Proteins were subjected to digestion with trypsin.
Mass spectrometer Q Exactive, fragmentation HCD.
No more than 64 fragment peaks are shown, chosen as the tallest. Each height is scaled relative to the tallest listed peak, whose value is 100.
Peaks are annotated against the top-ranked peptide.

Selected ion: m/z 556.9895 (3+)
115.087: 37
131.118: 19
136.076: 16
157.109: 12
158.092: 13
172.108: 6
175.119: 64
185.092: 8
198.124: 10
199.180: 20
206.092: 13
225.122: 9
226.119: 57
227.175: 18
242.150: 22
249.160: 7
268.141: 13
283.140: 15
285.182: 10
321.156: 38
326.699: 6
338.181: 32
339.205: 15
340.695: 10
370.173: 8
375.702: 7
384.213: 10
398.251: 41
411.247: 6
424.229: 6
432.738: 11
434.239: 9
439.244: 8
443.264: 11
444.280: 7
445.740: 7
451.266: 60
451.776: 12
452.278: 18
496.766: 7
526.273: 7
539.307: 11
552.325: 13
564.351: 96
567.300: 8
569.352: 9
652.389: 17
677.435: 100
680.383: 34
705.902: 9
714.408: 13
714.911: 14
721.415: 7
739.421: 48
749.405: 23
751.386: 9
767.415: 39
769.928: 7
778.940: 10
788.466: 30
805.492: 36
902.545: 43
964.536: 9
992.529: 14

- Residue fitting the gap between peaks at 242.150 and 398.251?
  The observed gap, 156.101, agrees with the residue mass of arginine (R), 156.101.

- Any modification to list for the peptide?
  None.

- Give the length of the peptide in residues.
  A total of 14 residues.

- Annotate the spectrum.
  y1 (175.119), y2 (338.181), y3 (451.266), y4 (564.351), y5 (677.435), y6 (805.492), y7 (902.545), y7++ (451.776), y12++ (714.408), b2 (242.150), b3 (398.251), b5 (552.325), b6 (680.383), b6++ (340.695), b7 (767.415), b7++ (384.213), b8++ (432.738), b9 (992.529), b9++ (496.766), y1-H2O (157.109), y1-NH3 (158.092), y2-NH3 (321.156), y3-NH3 (434.239), y6-NH3 (788.466), y7-NH3++ (443.264), y12-NH3++ (705.902), y13-NH3++ (769.928), b2-NH3 (225.122), b7-H2O (749.405), b7-NH3++ (375.702), b8-NH3++ (424.229), a6 (652.389), a7 (739.421), a9 (964.536), internal-SP (185.092), internal-PQ-CO (198.124), internal-LL-CO (199.180), internal-PQ (226.119), internal-LL (227.175), internal-PGQ (283.140), internal-PQL (339.205), internal-PGQS (370.173), internal-QRPG (439.244), immonium Y (136.076), y12++ isotope (714.911)

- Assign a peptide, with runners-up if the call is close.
  LQRPGQSPQLLIYR, 99%